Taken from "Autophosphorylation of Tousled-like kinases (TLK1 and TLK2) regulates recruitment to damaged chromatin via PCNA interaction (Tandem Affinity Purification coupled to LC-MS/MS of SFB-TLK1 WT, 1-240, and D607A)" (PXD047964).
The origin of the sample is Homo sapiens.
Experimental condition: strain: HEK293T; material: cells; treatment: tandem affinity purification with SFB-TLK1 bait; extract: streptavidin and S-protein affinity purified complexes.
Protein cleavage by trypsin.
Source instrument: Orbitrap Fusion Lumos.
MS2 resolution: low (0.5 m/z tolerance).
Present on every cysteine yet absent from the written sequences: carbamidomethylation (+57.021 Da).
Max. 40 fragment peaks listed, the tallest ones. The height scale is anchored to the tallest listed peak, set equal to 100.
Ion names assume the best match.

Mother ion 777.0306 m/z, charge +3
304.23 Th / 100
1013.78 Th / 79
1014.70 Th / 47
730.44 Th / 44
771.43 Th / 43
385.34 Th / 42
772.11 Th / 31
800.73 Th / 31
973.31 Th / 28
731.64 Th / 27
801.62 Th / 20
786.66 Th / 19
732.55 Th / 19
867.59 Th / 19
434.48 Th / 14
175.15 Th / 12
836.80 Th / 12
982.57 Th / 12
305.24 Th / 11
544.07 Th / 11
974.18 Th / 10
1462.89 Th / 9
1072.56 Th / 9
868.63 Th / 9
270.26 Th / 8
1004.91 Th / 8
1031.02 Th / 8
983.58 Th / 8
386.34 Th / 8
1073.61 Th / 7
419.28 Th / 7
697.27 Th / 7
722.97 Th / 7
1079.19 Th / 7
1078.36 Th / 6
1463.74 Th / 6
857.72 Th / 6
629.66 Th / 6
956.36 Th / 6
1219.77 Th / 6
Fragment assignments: 175.15: y1; 304.23: y2; 419.28: y3; 730.44: y6; 867.59: y7; 434.48: y7 2+; 982.57: y8; 629.66: y10 2+; 973.31: y16 2+; 270.26: b2; 385.34: b3; 1072.56: b9; 1219.77: b10; 1462.89: b12; 800.73: b13 2+; 956.36: b16 2+; 1013.78: b17 2+; 722.97: b12-H2O 2+; 1004.91: b17-H2O 2+ or b17-NH3 2+; 771.43: precursor-H2O 3+; 386.34: b3 M+1; 731.64: y6 M+1; 868.63: y7 M+1; 983.58: y8 M+1; 1073.61: b9 M+1; 1463.74: b12 M+1
Call: RIN[Deamidated]NEDNSQFKDHPTLN[Deamidated]ER
Match confidence: 75%
Other contenders: RINN[Deamidated]EDNSQFKDHPTLN[Deamidated]ER 10%; RINNEDN[Deamidated]SQFKDHPTLN[Deamidated]ER 5%
The site of the modification is ambiguous.
Protein match: Serine/threonine-protein kinase tousled-like 1 (TLK1, Q9UKI8)
Residues: 437-455
Neutral mass: 2328.070 Da